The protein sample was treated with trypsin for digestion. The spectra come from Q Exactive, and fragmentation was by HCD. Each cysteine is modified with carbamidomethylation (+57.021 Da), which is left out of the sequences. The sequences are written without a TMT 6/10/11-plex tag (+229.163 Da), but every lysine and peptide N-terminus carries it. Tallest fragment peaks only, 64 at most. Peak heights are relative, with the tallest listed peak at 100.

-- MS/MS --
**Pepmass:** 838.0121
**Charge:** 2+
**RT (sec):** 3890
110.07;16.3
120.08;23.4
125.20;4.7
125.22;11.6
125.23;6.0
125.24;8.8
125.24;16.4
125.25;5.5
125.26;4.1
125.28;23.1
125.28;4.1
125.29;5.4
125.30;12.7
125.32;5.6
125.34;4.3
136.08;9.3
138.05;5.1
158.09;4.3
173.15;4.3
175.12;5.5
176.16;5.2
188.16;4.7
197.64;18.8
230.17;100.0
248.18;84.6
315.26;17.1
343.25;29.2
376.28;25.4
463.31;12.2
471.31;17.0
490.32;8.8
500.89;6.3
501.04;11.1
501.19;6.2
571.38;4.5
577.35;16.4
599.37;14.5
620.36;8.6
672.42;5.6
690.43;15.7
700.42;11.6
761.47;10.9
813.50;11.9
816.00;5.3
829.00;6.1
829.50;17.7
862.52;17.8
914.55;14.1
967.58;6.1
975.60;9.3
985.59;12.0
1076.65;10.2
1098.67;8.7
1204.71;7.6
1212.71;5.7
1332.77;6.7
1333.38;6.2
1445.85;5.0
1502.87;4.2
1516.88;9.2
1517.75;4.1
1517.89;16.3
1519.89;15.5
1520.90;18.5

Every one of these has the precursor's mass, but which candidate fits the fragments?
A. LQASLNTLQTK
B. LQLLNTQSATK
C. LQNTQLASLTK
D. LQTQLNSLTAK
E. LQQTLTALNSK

E; LQQTLTALNSK.

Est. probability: 99%
Assigned peaks: 376.28: y1, 463.31: y2, 577.35: y3, 690.43: y4, 761.47: y5, 862.52: y6, 975.60: y7, 1076.65: y8, 1204.71: y9, 1332.77: y10, 343.25: b1, 471.31: b2, 599.37: b3, 700.42: b4, 813.50: b5, 914.55: b6, 985.59: b7, 1098.67: b8, 1212.71: b9, 672.42: y4-H2O, 967.58: b7-H2O, 315.26: a1, 571.38: a3, 829.00: p-H2O²⁺, 829.50: p-NH3²⁺, 230.17: intact tag